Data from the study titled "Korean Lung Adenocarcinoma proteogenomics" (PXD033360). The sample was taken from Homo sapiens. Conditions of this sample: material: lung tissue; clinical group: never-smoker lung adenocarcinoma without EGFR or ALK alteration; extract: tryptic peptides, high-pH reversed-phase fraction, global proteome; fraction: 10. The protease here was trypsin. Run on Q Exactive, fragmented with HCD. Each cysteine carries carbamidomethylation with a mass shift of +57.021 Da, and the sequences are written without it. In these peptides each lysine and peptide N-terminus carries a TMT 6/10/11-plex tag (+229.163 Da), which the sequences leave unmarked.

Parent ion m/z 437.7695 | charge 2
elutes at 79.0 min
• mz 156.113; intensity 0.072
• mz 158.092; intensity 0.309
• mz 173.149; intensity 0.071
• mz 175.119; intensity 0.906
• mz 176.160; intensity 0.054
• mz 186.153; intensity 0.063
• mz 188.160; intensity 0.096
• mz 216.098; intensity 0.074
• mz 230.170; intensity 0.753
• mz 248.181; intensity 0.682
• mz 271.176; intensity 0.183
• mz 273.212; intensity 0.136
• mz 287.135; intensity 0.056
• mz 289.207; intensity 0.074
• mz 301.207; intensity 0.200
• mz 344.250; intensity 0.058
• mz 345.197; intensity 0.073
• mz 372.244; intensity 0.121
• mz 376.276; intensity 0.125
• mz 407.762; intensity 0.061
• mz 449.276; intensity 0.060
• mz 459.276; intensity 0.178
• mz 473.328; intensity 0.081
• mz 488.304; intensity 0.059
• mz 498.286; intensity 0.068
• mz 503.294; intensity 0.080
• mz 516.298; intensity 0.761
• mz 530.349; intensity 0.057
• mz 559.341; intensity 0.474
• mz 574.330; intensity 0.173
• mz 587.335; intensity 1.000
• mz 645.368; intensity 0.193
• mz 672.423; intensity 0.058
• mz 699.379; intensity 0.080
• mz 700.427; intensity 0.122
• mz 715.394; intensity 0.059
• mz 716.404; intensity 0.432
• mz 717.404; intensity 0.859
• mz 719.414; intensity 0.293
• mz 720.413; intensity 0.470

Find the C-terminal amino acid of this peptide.
The residue is arginine (R).

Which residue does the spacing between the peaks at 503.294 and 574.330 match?
It works out to 71.036, which fits alanine (A) (residue mass 71.037).

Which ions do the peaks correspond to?
- 175.12: y_1 +R
- 503.29: y_5
- 574.33: y_6 +A
- 301.21: b_1 +A
- 372.24: b_2 +A
- 459.28: b_3 +S
- 516.30: b_4 +G
- 587.34: b_5 +A
- 158.09: y_1-NH3
- 271.18: y_2-NH3
- 498.29: b_4-H2O
- 273.21: a_1
- 344.25: a_2
- 488.30: a_4
- 559.34: a_5
- 216.10: internal-ASG
- 287.14: internal-ASGA
- 230.17: tag ion

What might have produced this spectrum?
1. AASGALR, probability 0.99

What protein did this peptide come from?
Catenin delta-1 (CTNND1, O60716), residues 729 to 735.

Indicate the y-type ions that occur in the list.
y1, y5 and y6.

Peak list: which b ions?
b1, b2, b3, b4 and b5.